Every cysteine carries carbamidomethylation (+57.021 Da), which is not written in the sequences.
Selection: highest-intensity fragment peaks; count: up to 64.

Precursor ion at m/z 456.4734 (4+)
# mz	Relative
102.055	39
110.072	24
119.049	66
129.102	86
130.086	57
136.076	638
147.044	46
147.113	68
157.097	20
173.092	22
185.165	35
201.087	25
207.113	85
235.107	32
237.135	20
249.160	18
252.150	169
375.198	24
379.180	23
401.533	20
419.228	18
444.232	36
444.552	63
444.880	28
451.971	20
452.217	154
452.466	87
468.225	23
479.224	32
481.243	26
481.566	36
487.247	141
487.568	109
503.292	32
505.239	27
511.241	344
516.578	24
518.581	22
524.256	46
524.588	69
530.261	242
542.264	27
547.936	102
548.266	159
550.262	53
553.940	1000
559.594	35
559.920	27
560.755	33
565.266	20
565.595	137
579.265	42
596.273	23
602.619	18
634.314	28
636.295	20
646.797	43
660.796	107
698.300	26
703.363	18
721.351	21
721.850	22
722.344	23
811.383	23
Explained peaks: 147.113 is y1 +K; 503.292 is y4 +ARE; 252.150 is y4²⁺; 444.232 is y11³⁺; 487.247 is y12³⁺ +E; 530.261 is y13³⁺ +E; 553.940 is y14³⁺ +A; 235.107 is b2 +YA; 560.755 is b9²⁺; 596.273 is b10²⁺ +A; 660.796 is b11²⁺ +E; 516.578 is b13³⁺ +AR; 559.594 is b14³⁺ +E; 129.102 is y1-H2O; 130.086 is y1-NH3; 721.850 is y12-NH3²⁺; 207.113 is a2; 451.971 is parent-H2O⁴⁺; 452.217 is parent-NH3⁴⁺; 173.092 is AE-CO internal; 201.087 is AE internal; 102.055 is imm. E; 136.076 is imm. Y; 452.466 is parent-NH3⁴⁺ M+1
Possible sequences: {"YAEERDRAEAEAREK": "high"}
Chemical formula: C74H119N25O29; Mass error: +2.2 ppm; Share of listed intensity explained: 62%; Backbone bonds with an ion: 9 of 14; Neutral mass: 1821.864 Da; Residues the ladder does not order: R5-E9, A12-R13

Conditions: Origin (species): Homo sapiens. Experimental condition: material: colorectal tissue, microdissected cells (FFPE); clinical group: adenoma. The digest was prepared with trypsin. Acquired with HCD fragmentation.